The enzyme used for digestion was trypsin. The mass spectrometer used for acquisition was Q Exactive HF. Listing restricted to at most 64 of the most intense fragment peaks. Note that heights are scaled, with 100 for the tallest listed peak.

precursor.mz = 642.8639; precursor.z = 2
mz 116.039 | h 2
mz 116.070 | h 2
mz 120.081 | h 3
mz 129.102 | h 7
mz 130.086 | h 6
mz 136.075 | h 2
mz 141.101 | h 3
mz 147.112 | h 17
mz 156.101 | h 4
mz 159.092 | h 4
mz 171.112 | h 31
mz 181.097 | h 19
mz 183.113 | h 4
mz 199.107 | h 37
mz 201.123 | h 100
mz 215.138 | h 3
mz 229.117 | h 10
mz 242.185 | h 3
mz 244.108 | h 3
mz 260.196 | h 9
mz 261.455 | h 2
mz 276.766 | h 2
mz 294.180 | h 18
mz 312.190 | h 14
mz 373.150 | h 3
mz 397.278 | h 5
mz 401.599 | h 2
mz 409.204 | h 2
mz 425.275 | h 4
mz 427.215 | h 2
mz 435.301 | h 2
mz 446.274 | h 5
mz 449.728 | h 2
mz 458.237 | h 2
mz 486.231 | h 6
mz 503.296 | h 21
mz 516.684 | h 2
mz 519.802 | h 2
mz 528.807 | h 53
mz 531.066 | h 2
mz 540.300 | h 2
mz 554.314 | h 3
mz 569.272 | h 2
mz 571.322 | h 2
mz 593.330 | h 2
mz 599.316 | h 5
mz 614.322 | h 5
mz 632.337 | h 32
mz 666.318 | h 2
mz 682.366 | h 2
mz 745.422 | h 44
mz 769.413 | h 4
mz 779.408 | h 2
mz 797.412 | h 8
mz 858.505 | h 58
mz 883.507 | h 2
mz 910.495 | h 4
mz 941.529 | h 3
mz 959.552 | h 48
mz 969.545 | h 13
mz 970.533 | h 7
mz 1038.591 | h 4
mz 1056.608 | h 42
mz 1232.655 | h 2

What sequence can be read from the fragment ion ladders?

Precursor m/z 642.8639 at 2+ works out to 1283.713 Da neutral mass.

From the C-terminus, the y series, with water plus one proton (19.018) as its origin:
y1 147.112: +128.094 = K
y2 260.196: +113.084 = L/I
y3 446.274: +186.078 = W
y4 503.296: +57.022 = G
y5 632.337: +129.041 = E
y6 745.422: +113.085 = L/I
y7 858.505: +113.083 = L/I
y8 959.552: +101.047 = T
y9 1056.608: +97.056 = P
Whole peptide (MH+) minus the last y ion: 228.11 = a gap that fits D + L/I, or E + V, or M + P (order open)

The b series goes from the N-terminus, and its starting value is a proton (1.007):
b2 229.117: +228.110 = a gap that fits D + L/I, or E + V, or M + P (order open)
b4 427.215: +198.098 = a gap that fits P + T (order open)
b5 540.300: +113.085 = L/I

So far the sequence reads [228.110 Da]PTLLEGWLK, with masses in place of the unread parts. L is written for L/I.

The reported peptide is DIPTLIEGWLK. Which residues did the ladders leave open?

DI accounts for the 228.110 gap (calc. 228.111).
Total: 1283.713 Da calculated, 1283.713 Da from the precursor.

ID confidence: 0.99
Peak identities: y1-H2O 129.102; y1-NH3 130.086; y1 147.112; W immonium 159.092; internal-PT-CO 171.112; internal-PT-H2O 181.097; internal-PT 199.107; a2 201.123; internal-TL 215.138; b2 229.117; y2-H2O 242.185; internal-GW 244.108; y2 260.196; internal-IPT-H2O 294.180; internal-IPT 312.190; internal-EGW 373.150; b4-H2O 409.204; internal-IPTL 425.275; b4 427.215; y3 446.274; internal-IEGW 486.231; y4 503.296; y9-H2O 2+ 519.802; y9 2+ 528.807; b5 540.300; internal-PTLIE 554.314; y5-H2O 614.322; y5 632.337; y6 745.422; y7 858.505; y8 959.552; y9-H2O 1038.591; y9 1056.608